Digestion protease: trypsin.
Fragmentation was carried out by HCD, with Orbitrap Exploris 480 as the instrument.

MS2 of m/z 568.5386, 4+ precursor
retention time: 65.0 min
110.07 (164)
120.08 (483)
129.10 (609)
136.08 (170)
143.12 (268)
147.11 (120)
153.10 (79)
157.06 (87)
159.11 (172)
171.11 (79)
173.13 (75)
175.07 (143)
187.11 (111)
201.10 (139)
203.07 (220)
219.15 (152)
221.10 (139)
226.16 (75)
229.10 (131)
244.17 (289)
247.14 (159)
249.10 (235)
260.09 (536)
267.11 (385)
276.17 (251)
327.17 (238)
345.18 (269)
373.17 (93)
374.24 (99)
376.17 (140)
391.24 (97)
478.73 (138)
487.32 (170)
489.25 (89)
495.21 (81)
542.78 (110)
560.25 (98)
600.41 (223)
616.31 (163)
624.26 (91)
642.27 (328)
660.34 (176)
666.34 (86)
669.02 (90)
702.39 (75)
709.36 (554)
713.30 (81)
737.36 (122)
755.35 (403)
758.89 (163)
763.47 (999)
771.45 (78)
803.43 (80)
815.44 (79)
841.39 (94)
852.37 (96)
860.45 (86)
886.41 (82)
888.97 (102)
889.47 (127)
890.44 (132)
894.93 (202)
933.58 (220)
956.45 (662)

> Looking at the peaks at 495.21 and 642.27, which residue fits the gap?
With a residue mass of 147.07, phenylalanine (F) matches the gap of 147.06.

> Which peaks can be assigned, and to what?
110.07: imm H
120.08: imm F
129.10: y1-18
147.11: y1
226.16: y2-18
244.17: y2
249.10: b2-18
267.11: b2
376.17: internal PMF
391.24: y3
478.73: y8(2+)
489.25: internal PMFL
495.21: b4
542.78: y9(2+)
616.31: y10(2+)
624.26: b5-18
642.27: b5
669.02: y17(3+)
709.36: y12(2+)
755.35: b6
758.89: y13(2+)
815.44: y14(2+)
841.39: y7-18
888.97: y15(2+)
889.47: y15(2+) isotope
956.45: y8

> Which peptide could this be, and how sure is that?
#1 EHPMFLVSVFKPESHDFPK, high
Likely co-fragmented peptide: SDGIYIINLK, 2+, precursor 568.32. Ions: b2 203.07, b3 260.09, b4 373.17, y3 374.24, y4 487.32, y5 600.41, y6 763.47, y8 933.58